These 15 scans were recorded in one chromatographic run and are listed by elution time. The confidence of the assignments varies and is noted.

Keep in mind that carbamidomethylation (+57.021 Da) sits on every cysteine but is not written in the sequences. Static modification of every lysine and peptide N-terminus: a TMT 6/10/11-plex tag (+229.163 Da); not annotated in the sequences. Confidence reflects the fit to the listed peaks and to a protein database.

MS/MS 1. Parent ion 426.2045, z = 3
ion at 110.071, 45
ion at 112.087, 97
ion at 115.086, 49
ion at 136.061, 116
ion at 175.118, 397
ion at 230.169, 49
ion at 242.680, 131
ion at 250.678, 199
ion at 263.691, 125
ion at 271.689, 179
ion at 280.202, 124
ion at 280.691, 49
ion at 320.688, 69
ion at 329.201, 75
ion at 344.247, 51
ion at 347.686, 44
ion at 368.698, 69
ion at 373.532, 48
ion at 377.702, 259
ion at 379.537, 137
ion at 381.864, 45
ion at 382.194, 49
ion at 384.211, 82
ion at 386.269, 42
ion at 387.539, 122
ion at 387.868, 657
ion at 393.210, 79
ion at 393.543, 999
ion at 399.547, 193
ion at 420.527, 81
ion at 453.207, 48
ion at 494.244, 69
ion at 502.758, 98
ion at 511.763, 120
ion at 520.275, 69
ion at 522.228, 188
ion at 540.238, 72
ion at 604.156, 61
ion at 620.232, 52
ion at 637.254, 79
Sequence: RRDS[Phospho]YDR
Confidence: almost certain, 98%
PTMs: phosphorylation on S4; Chemical formula: C46[13C]4H83N17[15N]O19P; Monoisotopic mass: 1275.5924 Da; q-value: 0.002
Annotation:
  175.118 y1
  453.207 y3
  386.269 b1
  271.689 b2^2
  329.201 b3^2
  522.228 y4-98
  637.254 y5-98
  320.688 b3-17^2
  502.758 b6-98^2
  393.543 p-98^3
  420.527 p-17^3
  112.087 immonium R-17
  230.169 cleaved tag

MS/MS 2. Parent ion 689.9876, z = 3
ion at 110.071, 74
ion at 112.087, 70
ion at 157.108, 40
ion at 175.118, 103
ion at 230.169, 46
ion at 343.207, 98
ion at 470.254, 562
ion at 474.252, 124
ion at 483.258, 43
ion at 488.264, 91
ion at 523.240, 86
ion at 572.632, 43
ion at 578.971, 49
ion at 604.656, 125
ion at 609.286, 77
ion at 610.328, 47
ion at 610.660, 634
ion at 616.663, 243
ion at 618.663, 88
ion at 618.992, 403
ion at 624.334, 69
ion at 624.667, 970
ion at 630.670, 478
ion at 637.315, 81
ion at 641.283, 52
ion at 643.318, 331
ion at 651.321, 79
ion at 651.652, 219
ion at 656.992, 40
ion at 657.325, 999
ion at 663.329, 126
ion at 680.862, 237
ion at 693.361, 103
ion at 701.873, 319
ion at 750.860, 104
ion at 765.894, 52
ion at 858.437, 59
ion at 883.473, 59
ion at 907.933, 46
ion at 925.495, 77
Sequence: GGGS[Phospho]PHSRPPYRS[Phospho]PAR
Confidence: highly likely, 85%
PTMs: phosphorylation on S4 and phosphorylation on S13; Chemical formula: C79[13C]4H133N28[15N]O29P2; Monoisotopic mass: 2066.9404 Da; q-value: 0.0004
Annotation:
  175.118 y1
  343.207 y3
  750.860 y12^2
  523.240 b8^2
  157.108 y1-18
  925.495 y8-98
  701.873 y12-98^2
  470.254 b4-98
  474.252 b8-98^2
  657.325 p-98^3
  110.071 immonium H
  112.087 immonium R-17
  230.169 cleaved tag

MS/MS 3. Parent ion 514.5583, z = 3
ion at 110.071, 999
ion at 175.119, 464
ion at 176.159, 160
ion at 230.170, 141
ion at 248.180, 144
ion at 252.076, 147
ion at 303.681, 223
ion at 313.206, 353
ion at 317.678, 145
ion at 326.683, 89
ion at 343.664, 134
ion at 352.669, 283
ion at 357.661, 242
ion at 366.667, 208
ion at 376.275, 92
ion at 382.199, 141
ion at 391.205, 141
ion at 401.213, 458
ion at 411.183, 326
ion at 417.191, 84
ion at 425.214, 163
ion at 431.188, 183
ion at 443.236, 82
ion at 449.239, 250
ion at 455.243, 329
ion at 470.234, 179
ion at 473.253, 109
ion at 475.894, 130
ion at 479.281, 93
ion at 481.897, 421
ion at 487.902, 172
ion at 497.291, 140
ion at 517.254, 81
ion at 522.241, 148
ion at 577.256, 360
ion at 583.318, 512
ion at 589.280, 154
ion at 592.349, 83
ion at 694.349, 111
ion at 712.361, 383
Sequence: T[Phospho]PSHELS[Phospho]PER
Confidence: almost certain, 99%
PTMs: phosphorylation on T1 and phosphorylation on S7; Chemical formula: C56[13C]4H99N16[15N]O26P2; Monoisotopic mass: 1540.6527 Da; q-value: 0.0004
Annotation:
  175.119 y1
  401.213 y3
  411.183 b1
  366.667 b4^2
  431.188 b5^2
  470.234 y4-98
  583.318 y5-98
  712.361 y6-98
  425.214 y7-98^2
  517.254 y9-98^2
  497.291 b3-98
  577.256 b3-18
  317.678 b4-98^2
  357.661 b4-18^2
  382.199 b5-98^2
  522.241 b7-98^2
  481.897 p-98^3
  110.071 immonium H
  230.170 cleaved tag

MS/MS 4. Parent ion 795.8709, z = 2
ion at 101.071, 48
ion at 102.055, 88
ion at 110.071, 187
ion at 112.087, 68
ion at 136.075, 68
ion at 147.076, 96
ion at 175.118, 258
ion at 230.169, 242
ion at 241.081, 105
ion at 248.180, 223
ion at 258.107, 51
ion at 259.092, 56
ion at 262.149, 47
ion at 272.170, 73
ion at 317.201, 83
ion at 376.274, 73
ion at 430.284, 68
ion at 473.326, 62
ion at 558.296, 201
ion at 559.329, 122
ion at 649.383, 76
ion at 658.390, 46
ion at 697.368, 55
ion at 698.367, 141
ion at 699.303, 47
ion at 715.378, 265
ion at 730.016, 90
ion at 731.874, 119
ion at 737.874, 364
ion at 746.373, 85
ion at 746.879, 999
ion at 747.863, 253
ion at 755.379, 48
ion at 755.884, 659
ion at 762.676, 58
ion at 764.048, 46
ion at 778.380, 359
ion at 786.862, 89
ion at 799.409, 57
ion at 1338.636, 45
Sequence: SIESS[Phospho]PNTYQR
Confidence: highly likely, 85%
Other candidates: SIES[Phospho]SPNTYQR (less likely, 10%)
PTMs: phosphorylation on S5; Chemical formula: C61[13C]4H105N17[15N]O26P; Monoisotopic mass: 1589.7290 Da; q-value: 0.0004
Annotation (best match):
  175.118 y1
  778.380 y6
  317.201 b1
  430.284 b2
  559.329 b3
  715.378 b5-98
  746.879 p-98^2
  786.862 p-18^2
  101.071 immonium Q
  102.055 immonium E
  112.087 immonium R-17
  136.075 immonium Y
  230.169 cleaved tag

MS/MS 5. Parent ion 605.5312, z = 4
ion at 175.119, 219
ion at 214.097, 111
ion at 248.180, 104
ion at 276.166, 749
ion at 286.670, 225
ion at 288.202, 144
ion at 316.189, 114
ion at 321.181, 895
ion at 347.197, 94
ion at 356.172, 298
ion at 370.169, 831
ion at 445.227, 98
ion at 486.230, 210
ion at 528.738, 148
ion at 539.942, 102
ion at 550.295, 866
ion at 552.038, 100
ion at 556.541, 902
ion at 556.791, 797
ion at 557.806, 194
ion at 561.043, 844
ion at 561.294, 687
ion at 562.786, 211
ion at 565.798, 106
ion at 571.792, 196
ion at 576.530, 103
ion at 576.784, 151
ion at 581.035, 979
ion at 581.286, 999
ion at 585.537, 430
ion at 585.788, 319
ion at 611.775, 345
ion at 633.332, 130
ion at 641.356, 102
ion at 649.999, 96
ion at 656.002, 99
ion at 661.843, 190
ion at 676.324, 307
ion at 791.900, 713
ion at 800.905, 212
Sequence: GERS[Phospho]PYGPS[Phospho]PLGRPSSETR
Confidence: almost certain, 99%
PTMs: phosphorylation on S4 and phosphorylation on S9; Chemical formula: C93[13C]4H158N29[15N]O38P2; Monoisotopic mass: 2418.0933 Da; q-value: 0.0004
Annotation:
  175.119 y1
  276.166 y2
  676.324 y6
  445.227 y8^2
  550.295 y10^2
  286.670 b3^2
  370.169 b4^2
  528.738 b7^2
  633.332 y12-98^2
  661.843 y13-98^2
  791.900 y15-98^2
  641.356 b4-98
  321.181 b4-98^2
  611.775 b9-98^2
  581.035 p-98^4
  581.286 p-98^4 isotope

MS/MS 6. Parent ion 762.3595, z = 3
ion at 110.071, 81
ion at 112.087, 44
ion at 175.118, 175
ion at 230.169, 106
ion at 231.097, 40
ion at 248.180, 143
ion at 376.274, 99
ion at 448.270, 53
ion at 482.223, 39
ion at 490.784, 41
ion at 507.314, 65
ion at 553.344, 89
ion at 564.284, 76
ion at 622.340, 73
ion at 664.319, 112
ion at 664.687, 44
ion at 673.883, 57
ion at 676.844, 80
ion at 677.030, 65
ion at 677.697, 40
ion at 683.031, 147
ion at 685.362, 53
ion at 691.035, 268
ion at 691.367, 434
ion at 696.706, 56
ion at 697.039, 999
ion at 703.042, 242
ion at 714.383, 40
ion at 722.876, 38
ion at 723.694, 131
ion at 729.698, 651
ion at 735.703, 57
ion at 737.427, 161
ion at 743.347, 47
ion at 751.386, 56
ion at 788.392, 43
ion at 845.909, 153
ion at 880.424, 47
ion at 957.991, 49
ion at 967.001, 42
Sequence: S[Phospho]NSQDRLDRS[Phospho]PSPAPLR
Confidence: more likely than not, 65%
Other candidates: SNS[Phospho]QDRLDRS[Phospho]PSPAPLR (less likely, 20%)
Annotation (best match):
  175.118 y1
  553.344 y5
  737.427 y7
  722.876 y12^2
  673.883 y12-98^2
  743.347 b5-98
  564.284 b8-98^2
  729.698 p-98^3
  112.087 immonium R-17
  230.169 cleaved tag

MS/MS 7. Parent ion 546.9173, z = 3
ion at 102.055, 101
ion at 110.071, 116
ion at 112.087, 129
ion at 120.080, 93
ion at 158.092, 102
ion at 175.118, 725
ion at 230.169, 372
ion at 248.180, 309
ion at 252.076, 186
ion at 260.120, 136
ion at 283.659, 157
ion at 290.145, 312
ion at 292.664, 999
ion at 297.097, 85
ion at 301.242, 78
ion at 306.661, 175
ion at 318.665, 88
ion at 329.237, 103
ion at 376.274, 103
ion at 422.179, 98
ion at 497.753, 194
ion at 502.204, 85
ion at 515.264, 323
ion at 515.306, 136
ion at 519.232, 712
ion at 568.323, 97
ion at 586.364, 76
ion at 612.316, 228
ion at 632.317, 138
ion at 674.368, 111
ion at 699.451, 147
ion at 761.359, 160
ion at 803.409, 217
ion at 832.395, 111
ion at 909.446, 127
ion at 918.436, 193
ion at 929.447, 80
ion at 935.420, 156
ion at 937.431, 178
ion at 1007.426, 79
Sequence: SES[Phospho]PPAELPSCR
Confidence: highly likely, 85%
Other candidates: S[Phospho]ESPPAELPSCR (less likely, 15%)
PTMs: phosphorylation on S3; Chemical formula: C62[13C]4H109N17[15N]O26PS; Monoisotopic mass: 1637.7323 Da; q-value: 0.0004
Annotation (best match):
  175.118 y1
  422.179 y3
  519.232 y4
  260.120 y4^2
  632.317 y5
  761.359 y6
  832.395 y7
  929.447 y8
  1007.426 b7
  158.092 y1-17
  502.204 y4-17
  515.264 b3-98
  612.316 b4-98
  909.446 b7-98
  102.055 immonium E
  112.087 immonium R-17
  230.169 cleaved tag

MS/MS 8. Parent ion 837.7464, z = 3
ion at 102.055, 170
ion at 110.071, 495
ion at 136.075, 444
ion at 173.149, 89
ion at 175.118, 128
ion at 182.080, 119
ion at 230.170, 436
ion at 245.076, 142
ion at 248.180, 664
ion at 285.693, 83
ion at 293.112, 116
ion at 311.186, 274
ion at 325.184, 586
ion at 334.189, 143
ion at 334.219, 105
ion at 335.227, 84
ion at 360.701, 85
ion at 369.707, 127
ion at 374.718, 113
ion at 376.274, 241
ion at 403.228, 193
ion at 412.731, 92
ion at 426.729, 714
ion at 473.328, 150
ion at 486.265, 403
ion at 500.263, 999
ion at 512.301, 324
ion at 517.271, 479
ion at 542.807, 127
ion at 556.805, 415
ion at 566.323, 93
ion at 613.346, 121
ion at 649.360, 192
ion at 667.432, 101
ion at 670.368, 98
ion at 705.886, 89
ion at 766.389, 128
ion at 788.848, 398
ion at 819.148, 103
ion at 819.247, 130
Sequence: GAAHTANFLLNASGGTTT[Phospho]PASSR
Confidence: about even, 60%
Other candidates: GAAHTANFLLNAS[Phospho]GGTTTPASSR (less likely, 15%); GAAHTANFLLNASGGTT[Phospho]TPASSR (less likely, 10%); GAAHTANFLLNASGGT[Phospho]TTPASSR (less likely, 10%)
Annotation (best match):
  175.118 y1
  517.271 y5
  566.323 b4
  334.189 b5^2
  369.707 b6^2
  426.729 b7^2
  500.263 b8^2
  556.805 b9^2
  613.346 b10^2
  670.368 b11^2
  705.886 b12^2
  649.360 b5-18
  325.184 b5-18^2
  360.701 b6-18^2
  110.071 immonium H
  230.170 cleaved tag

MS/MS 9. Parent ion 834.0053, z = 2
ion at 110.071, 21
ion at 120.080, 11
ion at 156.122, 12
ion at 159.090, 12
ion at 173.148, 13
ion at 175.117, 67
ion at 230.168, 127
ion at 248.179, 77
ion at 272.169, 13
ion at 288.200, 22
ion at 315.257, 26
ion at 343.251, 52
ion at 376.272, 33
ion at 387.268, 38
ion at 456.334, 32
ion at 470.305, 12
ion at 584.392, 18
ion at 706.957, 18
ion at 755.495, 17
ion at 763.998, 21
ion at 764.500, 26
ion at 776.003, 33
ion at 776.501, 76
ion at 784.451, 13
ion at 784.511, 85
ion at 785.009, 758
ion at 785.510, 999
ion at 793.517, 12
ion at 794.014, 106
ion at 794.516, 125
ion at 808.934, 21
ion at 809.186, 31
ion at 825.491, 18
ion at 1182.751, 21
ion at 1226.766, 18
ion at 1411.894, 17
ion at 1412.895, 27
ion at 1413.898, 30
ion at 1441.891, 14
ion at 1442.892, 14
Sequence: LLQSAKT[Phospho]VLR
Confidence: more likely than not, 65%
Other candidates: LLQS[Phospho]AKTVLR (less likely, 30%)
Annotation (best match):
  175.117 y1
  288.200 y2
  387.268 y3
  343.251 b1
  456.334 b2
  584.392 b3
  470.305 y4-98
  1226.766 y9-98
  1182.751 b7-98
  315.257 a1
  785.009 p-98^2
  825.491 p-17^2
  230.168 cleaved tag
  785.510 p-98^2 isotope

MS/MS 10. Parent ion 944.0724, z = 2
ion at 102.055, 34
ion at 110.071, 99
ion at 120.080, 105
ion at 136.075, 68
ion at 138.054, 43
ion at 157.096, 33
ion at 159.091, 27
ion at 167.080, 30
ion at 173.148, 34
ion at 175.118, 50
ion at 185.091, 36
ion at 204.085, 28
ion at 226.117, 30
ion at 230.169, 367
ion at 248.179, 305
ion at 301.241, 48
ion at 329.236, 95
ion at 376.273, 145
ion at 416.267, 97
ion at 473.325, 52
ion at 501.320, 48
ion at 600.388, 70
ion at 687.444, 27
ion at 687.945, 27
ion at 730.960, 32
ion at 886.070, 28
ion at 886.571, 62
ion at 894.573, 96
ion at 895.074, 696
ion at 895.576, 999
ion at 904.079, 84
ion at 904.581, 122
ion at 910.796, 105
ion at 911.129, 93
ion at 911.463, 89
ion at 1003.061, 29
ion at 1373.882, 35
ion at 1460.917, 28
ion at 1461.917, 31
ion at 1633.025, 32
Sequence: VSPLTFS[Phospho]IKK
Confidence: about even, 55%
Other candidates: VSPLT[Phospho]FSIKK (less likely, 35%)
Annotation (best match):
  376.273 y1
  329.236 b1
  416.267 b2
  1373.882 y8-98
  687.444 y8-98^2
  1460.917 y9-98
  730.960 y9-98^2
  301.241 a1
  895.074 p-98^2
  120.080 immonium F
  230.169 cleaved tag
  687.945 y8-98^2 isotope
  895.576 p-98^2 isotope
  1461.917 y9-98 isotope

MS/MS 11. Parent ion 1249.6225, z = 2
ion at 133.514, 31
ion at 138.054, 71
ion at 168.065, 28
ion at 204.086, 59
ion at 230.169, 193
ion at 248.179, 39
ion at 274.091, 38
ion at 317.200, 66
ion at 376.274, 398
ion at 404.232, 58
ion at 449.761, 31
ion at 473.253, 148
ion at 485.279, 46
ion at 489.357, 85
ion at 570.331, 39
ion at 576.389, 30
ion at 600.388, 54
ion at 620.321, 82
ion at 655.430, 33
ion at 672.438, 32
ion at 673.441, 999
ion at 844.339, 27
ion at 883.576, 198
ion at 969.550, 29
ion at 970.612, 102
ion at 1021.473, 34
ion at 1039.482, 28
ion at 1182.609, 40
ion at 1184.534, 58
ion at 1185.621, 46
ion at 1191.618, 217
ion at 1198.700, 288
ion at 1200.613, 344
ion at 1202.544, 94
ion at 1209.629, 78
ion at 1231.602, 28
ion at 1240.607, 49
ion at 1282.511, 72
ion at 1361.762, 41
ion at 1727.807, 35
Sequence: SSS[Phospho]FGSTSSYPMSPIPSIK
Confidence: highly likely, 90%
Other candidates: SSSFGS[Phospho]TSSYPMSPIPSIK (less likely, 5%)
PTMs: phosphorylation on S3; Chemical formula: C102[13C]8H175N22[15N]2O37PS; Monoisotopic mass: 2497.2217 Da; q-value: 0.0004
Annotation (best match):
  376.274 y1
  489.357 y2
  576.389 y3
  673.441 y4
  883.576 y6
  970.612 y7
  1198.700 y9
  1361.762 y10
  317.200 b1
  404.232 b2
  655.430 y4-18
  473.253 b3-98
  620.321 b4-98
  844.339 b6-18
  1039.482 b9-98
  1202.544 b10-98
  1282.511 b10-18
  1727.807 b15-98
  1200.613 p-98^2
  1240.607 p-18^2
  230.169 cleaved tag

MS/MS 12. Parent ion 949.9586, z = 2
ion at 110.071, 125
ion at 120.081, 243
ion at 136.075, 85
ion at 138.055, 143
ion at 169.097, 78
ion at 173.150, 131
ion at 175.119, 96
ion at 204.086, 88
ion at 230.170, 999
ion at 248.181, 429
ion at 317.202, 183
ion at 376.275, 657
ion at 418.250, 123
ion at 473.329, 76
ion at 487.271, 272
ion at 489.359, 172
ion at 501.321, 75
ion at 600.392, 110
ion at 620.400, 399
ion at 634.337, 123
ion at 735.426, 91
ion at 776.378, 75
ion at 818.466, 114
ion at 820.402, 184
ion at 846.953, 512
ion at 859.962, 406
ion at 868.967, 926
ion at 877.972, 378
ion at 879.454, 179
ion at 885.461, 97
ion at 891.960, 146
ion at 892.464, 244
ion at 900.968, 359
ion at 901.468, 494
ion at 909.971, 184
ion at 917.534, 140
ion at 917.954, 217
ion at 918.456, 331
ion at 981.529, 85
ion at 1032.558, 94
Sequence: STS[Phospho]FADVM[Oxidation]DMLK
Confidence: almost certain, 98%
PTMs: phosphorylation on S3 and oxidation on M8; Chemical formula: C73[13C]8H134N15[15N]2O28PS2; Monoisotopic mass: 1897.8972 Da; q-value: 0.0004
Annotation:
  376.275 y1
  489.359 y2
  620.400 y3
  735.426 y4
  981.529 y6
  317.202 b1
  418.250 b2
  818.466 y5-64
  917.534 y6-64
  1032.558 y7-64
  487.271 b3-98
  634.337 b4-98
  820.402 b6-98
  900.968 p-98^2
  917.954 p-64^2
  120.081 immonium F
  230.170 cleaved tag
  901.468 p-98^2 isotope
  918.456 p-64^2 isotope

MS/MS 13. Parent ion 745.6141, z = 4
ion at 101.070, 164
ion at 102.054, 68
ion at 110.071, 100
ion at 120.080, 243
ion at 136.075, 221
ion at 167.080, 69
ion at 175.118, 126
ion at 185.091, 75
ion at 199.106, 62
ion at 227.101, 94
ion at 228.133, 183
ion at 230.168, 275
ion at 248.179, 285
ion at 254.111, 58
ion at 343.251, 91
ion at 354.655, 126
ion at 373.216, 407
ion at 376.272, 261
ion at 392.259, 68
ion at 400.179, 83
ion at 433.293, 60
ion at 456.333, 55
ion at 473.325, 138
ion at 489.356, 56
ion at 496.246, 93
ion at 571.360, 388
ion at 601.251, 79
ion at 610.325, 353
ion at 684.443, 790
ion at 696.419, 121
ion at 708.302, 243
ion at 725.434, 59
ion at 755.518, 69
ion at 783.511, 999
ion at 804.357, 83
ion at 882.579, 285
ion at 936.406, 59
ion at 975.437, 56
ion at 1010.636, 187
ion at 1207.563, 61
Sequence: LLDLVVQPSSQNSPESSNM[Oxidation]PGT[Phospho]PTR
Confidence: highly likely, 90%
PTMs: oxidation on M19 and phosphorylation on T22; Chemical formula: C119[13C]4H205N33[15N]O47PS; Monoisotopic mass: 2978.4259 Da; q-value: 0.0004
Annotation:
  175.118 y1
  373.216 y3
  708.302 y6
  354.655 y6^2
  343.251 b1
  456.333 b2
  571.360 b3
  684.443 b4
  783.511 b5
  882.579 b6
  1010.636 b7
  610.325 y6-98
  936.406 y18-98^2
  755.518 a5
  167.080 int. PS-18
  185.091 int. PS
  199.106 int. PT
  227.101 int. PE
  228.133 int. VQ
  400.179 int. QPSS
  601.251 int. PSSQNS
  101.070 immonium Q
  102.054 immonium E
  230.168 cleaved tag

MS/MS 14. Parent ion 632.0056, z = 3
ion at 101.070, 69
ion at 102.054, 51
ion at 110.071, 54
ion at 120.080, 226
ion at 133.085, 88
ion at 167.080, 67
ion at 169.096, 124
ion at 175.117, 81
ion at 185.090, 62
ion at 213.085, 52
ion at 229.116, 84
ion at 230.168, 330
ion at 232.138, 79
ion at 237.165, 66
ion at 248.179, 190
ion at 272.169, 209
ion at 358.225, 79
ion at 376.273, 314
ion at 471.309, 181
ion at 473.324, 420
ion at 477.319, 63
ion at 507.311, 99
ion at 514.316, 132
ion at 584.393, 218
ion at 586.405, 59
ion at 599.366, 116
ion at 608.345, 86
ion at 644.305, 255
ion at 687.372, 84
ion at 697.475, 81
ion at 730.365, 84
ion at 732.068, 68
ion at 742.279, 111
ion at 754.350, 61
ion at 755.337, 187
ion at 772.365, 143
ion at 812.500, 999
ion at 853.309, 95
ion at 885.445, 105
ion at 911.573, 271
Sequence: QLLLDVLQSQQS[Phospho]GR
Confidence: highly likely, 85%
Other candidates: QLLLDVLQS[Phospho]QQSGR (less likely, 10%)
PTMs: phosphorylation on S12; Chemical formula: C75[13C]4H138N22[15N]O28P; Monoisotopic mass: 1892.9924 Da
Annotation (best match):
  175.117 y1
  232.138 y2
  742.279 y6
  358.225 b1
  471.309 b2
  584.393 b3
  697.475 b4
  812.500 b5
  911.573 b6
  644.305 y6-98
  772.365 y7-98
  853.309 y7-17
  885.445 y8-98
  229.116 int. LD
  101.070 immonium Q
  230.168 cleaved tag

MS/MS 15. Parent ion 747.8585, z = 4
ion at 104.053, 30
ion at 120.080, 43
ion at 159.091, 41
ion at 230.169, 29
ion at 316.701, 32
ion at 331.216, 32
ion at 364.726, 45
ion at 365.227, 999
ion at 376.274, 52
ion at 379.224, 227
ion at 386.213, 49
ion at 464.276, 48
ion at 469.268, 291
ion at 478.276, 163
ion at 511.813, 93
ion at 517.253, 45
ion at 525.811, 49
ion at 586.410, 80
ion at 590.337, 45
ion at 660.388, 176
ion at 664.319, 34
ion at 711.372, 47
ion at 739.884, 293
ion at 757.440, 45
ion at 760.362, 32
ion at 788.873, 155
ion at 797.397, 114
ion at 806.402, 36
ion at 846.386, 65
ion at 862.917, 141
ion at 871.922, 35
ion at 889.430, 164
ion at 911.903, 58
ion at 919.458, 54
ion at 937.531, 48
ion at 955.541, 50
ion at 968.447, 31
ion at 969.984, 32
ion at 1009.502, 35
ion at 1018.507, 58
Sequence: TFLS[Phospho]PPTLMDGPPRLS[Phospho]PQFMGPGR
Confidence: almost certain, 99%
PTMs: phosphorylation on S4 and phosphorylation on S16; Chemical formula: C125[13C]4H205N32[15N]O40P2S2; Monoisotopic mass: 2987.4043 Da; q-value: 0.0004
Annotation:
  386.213 y4
  517.253 y5
  664.319 y6
  889.430 y8
  760.362 y13^2
  788.873 y14^2
  846.386 y15^2
  911.903 y16^2
  968.447 y17^2
  331.216 b1
  711.372 y13-98^2
  739.884 y14-98^2
  797.397 y15-98^2
  862.917 y16-98^2
  919.458 y17-98^2
  969.984 y18-98^2
  1018.507 y19-98^2
  660.388 b4-98
  757.440 b5-98
  955.541 b7-98
  104.053 immonium M
  120.080 immonium F
  230.169 cleaved tag

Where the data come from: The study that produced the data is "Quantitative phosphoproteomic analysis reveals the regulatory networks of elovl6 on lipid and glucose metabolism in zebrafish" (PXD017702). The sample derives from Danio rerio. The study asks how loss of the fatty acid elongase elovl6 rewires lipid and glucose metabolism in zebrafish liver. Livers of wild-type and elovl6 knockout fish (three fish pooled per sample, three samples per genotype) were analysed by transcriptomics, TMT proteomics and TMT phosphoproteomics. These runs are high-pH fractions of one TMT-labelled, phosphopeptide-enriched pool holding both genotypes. Proteins were subjected to digestion with trypsin. The spectra come from Q Exactive Plus, and fragmentation was by HCD.